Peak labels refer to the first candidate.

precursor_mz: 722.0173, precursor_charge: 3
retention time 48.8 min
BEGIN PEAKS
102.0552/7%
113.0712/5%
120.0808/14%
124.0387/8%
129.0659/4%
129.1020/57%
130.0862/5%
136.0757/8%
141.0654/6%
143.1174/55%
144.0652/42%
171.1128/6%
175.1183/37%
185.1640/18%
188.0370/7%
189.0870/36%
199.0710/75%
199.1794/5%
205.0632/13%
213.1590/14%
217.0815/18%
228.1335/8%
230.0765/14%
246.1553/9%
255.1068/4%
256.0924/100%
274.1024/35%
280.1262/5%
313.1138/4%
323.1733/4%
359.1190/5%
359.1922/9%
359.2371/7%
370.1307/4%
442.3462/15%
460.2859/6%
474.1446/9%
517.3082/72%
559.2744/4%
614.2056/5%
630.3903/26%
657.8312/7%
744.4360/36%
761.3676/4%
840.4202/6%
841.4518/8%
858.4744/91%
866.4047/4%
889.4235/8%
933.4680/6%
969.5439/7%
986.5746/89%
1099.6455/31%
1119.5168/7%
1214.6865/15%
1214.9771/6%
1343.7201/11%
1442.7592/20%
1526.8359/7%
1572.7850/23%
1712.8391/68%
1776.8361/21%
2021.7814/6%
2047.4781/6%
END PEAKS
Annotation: {"175.12": "y_1", "246.16": "y_2", "359.24": "y_3", "460.29": "y_4", "517.31": "y_5", "630.39": "y_6", "744.44": "y_7", "858.47": "y_8", "986.57": "y_9", "1099.65": "y_10", "1214.69": "y_11", "1343.72": "y_12", "1572.79": "y_14", "1776.84": "y_16", "217.08": "b_2", "274.10": "b_3", "841.45": "y_8-NH3", "969.54": "y_9-NH3", "1712.84": "y_16-CH4SO", "199.07": "b_2-H2O", "256.09": "b_3-H2O", "189.09": "a_2", "143.12": "int GI-CO", "171.11": "int GI", "205.06": "int GM(+15.99)", "228.13": "int NL", "230.08": "int ND", "359.12": "int NDE", "474.14": "int NDED", "102.06": "imm(E)"}
Possible sequences:
  DTGIGM(+15.99)NDEDIKNNLGTIAR as its M+1 isotope (prob. 90%)
Intensity explained: 74%

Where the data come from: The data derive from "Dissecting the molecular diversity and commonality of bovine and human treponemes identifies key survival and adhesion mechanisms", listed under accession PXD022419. Recorded for this sample: material: cell pellet. Enzymatic digestion was performed using trypsin. Mass spectrometer: Q Exactive.